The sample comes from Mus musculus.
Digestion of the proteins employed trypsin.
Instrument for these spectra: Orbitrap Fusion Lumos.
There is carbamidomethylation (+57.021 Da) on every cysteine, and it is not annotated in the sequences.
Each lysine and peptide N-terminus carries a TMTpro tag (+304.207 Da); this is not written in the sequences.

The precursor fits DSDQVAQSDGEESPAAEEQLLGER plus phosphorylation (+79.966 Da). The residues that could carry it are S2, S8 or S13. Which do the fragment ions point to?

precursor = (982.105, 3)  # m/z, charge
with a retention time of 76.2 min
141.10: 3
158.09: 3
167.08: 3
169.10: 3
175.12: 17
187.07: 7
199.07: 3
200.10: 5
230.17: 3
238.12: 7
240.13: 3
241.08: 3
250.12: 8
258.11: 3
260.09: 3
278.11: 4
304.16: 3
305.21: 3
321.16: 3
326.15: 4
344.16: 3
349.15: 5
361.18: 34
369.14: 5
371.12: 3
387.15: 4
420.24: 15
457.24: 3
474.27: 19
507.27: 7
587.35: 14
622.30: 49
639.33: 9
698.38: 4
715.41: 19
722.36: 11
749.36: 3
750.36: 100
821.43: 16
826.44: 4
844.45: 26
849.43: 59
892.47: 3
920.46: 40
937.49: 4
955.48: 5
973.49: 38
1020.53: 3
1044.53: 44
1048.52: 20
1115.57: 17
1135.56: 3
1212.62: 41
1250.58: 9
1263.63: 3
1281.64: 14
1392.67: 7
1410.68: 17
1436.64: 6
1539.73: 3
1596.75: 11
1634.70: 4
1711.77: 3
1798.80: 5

S13 bears the modification, and the peptide is DSDQVAQSDGEES[+79.9663]PAAEEQLLGER. Agreement with b8 at 1135.56, b9 at 1250.58 and b11 at 1436.64 is found for S13 but not for S8. Localization to S13 is in line with b3 at 622.30, b4 at 750.36 and b5 at 849.43; localization to S2 is not.

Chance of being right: 99%
Annotation: 141.10 (internal PA-CO), 158.09 (y1-NH3), 169.10 (internal PA), 175.12 (y1), 187.07 (internal GE), 200.10 (internal AQ), 240.13 (internal PAA), 258.11 (internal EQ), 260.09 (internal SDG), 304.16 (y2), 305.21 (tag ion), 344.16 (y3-NH3), 361.18 (y3), 369.14 (internal EEQ-H2O), 387.15 (internal EEQ), 420.24 (b1), 457.24 (y4-NH3), 474.27 (y4), 507.27 (b2), 587.35 (y5), 622.30 (b3), 698.38 (y6-NH3), 715.41 (y6), 722.36 (a4), 750.36 (b4), 821.43 (a5), 826.44 (y7-H2O), 844.45 (y7), 849.43 (b5), 892.47 (a6), 920.46 (b6), 955.48 (y8-H2O), 973.49 (y8), 1020.53 (a7), 1044.53 (y9), 1048.52 (b7), 1115.57 (y10), 1135.56 (b8), 1212.62 (y11), 1250.58 (b9), 1281.64 (y12-H3PO4), 1410.68 (y13-H3PO4), 1436.64 (b11), 1539.73 (y14-H3PO4), 1596.75 (y15-H3PO4), 1634.70 (b13-H3PO4), 1711.77 (y16-H3PO4), 1798.80 (y17-H3PO4)